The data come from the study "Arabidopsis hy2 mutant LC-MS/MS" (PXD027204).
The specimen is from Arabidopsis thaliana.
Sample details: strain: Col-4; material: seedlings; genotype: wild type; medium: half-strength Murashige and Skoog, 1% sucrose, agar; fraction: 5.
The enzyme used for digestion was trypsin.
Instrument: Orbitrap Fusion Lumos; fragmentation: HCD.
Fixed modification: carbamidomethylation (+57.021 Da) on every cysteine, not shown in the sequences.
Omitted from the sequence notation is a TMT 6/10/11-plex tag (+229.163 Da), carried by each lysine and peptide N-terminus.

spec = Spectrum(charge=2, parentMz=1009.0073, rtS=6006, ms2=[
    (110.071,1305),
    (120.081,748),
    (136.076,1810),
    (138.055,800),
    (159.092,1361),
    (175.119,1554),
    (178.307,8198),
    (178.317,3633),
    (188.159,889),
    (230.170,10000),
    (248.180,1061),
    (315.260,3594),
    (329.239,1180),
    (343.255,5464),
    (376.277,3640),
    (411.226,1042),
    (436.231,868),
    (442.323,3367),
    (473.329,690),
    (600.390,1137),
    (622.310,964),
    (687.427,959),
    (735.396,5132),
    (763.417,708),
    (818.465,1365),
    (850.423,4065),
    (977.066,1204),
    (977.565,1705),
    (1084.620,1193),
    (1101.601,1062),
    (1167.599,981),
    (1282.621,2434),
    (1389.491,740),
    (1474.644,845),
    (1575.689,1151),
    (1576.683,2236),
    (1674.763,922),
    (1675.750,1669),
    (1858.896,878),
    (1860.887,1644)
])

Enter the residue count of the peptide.
Length: 16 residues.

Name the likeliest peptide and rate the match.
LVTGSMAYDDIWFGGR (99%)

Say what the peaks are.
immonium F 120.081, immonium Y 136.076, immonium W 159.092, y1 175.119, whole tag 230.170, a1 315.260, b1 343.255, y4 436.231, b2 442.323, b4 600.390, y5 622.310, b5 687.427, y6 735.396, b6 818.465, y7 850.423, b9 1167.599, b10 1282.621, y13 1474.644, y14 1575.689, y15 1674.763

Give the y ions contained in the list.
y1, y4, y5, y6, y7, y13, y14 and y15.

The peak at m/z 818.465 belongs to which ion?
Peak m/z 818.465 -> b6: the first 6 residues (LVTGSM), charge 1+.

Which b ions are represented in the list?
b1, b2, b4, b5, b6, b9 and b10.

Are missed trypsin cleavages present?
None were missed.